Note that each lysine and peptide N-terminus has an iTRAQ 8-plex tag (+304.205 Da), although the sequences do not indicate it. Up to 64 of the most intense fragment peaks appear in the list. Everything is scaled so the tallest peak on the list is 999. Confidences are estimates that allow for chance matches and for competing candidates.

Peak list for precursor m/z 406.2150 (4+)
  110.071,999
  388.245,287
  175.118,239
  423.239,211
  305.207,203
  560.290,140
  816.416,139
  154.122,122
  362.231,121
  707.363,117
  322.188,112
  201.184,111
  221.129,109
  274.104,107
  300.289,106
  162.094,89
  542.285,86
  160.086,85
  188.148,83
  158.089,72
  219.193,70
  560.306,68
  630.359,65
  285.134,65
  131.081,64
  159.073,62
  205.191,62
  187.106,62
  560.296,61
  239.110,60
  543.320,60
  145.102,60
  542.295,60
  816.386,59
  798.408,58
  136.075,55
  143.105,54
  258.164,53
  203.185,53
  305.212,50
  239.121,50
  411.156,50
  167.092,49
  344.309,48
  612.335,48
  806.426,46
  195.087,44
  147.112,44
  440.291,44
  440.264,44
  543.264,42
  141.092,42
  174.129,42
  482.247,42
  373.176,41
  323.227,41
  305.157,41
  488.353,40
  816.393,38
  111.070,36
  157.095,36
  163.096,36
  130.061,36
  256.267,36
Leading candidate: THSADVFHTFR [99%]
Monoisotopic mass: 1620.8315 Da; Precursor error: -0.4 ppm; Cleavages seen: 8 of 10; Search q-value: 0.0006
Peak assignments:
ion	m/z
y1	175.118
y2	322.188
y3	423.239
y4	560.296
y5	707.363
y6	806.426
b2	543.320
b3	630.359
b5	816.416
y1-NH3	158.089
y2-NH3	305.157
y4-H2O	542.285
y4-NH3	543.264
b3-H2O	612.335
b5-H2O	798.408
internal-SAD	274.104
internal-FH	285.134
immonium H	110.071
cleaved tag	305.212

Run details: Source species: Felis catus. Recorded for this sample: time: 7 days post-infection. For digestion, trypsin was used. Which instrument? TripleTOF 5600.